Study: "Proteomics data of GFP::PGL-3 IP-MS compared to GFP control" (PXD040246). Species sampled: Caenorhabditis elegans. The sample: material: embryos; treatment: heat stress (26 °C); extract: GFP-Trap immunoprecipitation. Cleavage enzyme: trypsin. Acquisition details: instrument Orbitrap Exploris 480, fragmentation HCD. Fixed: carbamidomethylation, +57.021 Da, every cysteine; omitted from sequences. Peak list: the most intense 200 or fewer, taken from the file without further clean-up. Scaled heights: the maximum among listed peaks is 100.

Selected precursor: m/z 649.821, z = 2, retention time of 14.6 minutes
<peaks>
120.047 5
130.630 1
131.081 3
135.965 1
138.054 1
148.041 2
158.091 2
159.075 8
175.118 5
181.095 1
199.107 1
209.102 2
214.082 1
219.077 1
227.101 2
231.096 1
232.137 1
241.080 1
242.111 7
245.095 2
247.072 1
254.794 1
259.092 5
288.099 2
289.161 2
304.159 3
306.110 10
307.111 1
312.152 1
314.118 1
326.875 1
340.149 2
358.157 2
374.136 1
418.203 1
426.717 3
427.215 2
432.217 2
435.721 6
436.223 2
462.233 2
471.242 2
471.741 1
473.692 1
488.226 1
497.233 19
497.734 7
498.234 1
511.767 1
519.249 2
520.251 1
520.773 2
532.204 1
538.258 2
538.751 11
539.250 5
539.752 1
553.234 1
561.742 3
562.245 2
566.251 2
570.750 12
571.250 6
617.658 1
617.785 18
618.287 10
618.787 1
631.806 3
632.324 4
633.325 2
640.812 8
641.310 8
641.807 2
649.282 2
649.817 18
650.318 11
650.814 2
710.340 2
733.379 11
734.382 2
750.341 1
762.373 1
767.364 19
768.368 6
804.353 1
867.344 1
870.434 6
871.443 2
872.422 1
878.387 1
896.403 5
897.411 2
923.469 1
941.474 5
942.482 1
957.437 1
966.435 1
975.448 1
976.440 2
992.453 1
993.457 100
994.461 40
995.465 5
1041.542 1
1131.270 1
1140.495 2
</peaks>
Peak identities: 175.12 y1 | 289.16 y2 | 418.20 y3 | 519.25 y4 | 632.32 y5 | 733.38 y6 | 870.43 y7 | 435.72 y7++ | 941.47 y8 | 471.24 y8++ | 520.77 y9++ | 259.09 b2 | 358.16 b3 | 566.25 b5 | 158.09 y1-NH3 | 426.72 y7-H2O++ | 923.47 y8-H2O | 462.23 y8-H2O++ | 511.77 y9-H2O++ | 241.08 b2-H2O | 340.15 b3-H2O | 762.37 b7-H2O | 432.22 b8-H2O++ | 992.45 b9-H2O | 231.10 a2 | 538.26 a5 | 640.81 prec-H2O++ | 649.82 prec++ | 427.22 y7-H2O++ M+1 | 436.22 y7++ M+1 | 471.74 y8++ M+1 | 520.25 y4 M+1 | 633.33 y5 M+1 | 641.31 prec-H2O++ M+1 | 641.81 prec-H2O++ M+2 | 650.32 prec++ M+1 | 650.81 prec++ M+2 | 734.38 y6 M+1 | 871.44 y7 M+1 | 942.48 y8 M+1
Likeliest peptide: EEVAHTLTENR
Conf.: 99%
Other possibilities: none close
Molecular formula: C53H87N17O21; Calculated mass: 1297.6262 Da; Share of listed intensity explained: 28%; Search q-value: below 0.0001